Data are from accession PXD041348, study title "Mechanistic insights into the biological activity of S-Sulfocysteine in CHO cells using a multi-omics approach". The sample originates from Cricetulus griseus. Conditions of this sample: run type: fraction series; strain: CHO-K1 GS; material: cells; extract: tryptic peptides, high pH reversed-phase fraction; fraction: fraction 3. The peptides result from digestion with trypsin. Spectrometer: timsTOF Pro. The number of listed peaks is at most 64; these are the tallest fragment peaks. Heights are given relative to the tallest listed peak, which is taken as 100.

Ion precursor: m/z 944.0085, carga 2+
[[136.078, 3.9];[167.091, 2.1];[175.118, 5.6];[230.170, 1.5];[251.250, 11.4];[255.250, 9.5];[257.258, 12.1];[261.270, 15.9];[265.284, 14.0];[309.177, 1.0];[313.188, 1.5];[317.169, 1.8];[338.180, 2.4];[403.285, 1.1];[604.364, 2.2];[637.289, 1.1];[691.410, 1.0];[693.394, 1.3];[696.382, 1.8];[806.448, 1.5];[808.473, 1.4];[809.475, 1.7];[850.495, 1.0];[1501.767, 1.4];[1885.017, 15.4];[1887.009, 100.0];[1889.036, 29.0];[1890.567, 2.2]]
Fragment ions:
y1 +R	175.12
y2 +Y	338.18
y5 +PSD	637.29
b3 +(+304.21)-DLY	696.38
b4 +I	809.48
precursor	1887.01
Putative peptide: (+304.21)-DLYIITGAVPSDYR (confidence 90%)
Backbone bonds with an ion: 5 of 13
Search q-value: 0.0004